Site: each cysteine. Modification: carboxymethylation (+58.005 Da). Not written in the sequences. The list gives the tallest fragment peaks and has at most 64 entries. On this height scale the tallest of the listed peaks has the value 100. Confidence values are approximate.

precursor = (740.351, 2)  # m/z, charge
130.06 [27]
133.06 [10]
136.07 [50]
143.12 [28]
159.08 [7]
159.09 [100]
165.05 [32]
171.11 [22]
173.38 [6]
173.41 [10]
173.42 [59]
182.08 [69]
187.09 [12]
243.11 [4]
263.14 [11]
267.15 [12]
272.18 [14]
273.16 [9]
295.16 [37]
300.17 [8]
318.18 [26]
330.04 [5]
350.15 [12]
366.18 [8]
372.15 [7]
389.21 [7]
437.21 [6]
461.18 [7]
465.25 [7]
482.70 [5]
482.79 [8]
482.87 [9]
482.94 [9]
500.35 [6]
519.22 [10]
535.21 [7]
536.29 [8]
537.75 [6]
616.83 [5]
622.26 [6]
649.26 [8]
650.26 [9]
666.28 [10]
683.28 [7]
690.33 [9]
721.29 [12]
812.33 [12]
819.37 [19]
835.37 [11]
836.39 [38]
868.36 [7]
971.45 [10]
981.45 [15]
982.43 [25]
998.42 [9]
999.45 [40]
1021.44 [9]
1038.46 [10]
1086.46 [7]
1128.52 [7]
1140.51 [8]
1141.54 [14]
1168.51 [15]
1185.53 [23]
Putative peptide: AVFFAGNEYWIY
How sure: very strong
Modified residues: none; Monoisotopic mass: 1478.6871 Da; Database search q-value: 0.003; From protein: 72 kDa type IV collagenase (MMP2, P08253); Taxon: Homo sapiens; Neutral mass: 1478.687 Da; Order taken from the database: A1-V2, G6-E8
Assignments: 159.09: immonium W | 182.08: y1 | 136.07: immonium Y | 999.45: b9 | 836.39: b8 | 295.16: y2 | 143.12: a2 | 318.18: b3 | 982.43: b9-NH3 | 1185.53: b10 | 171.11: b2 | 819.37: b8-NH3 | 1168.51: b10-NH3 | 981.45: b9-H2O | 350.15: int. YW | 971.45: a9 | 998.42: y8-NH3 | 536.29: b5 | 300.17: b3-H2O | 366.18: int. FFA | 372.15: int. AGNE | 465.25: b4

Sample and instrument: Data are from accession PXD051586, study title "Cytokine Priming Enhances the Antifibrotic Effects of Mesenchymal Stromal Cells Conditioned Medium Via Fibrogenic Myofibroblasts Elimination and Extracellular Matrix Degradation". The sample derives from Homo sapiens. Recorded for this sample: strain: adipose-derived mesenchymal stromal cells; material: conditioned medium; treatment: none (resting); extract: proteins retained on 3 kDa filter. The proteins were cleaved with trypsin. Spectrometer: Orbitrap Fusion.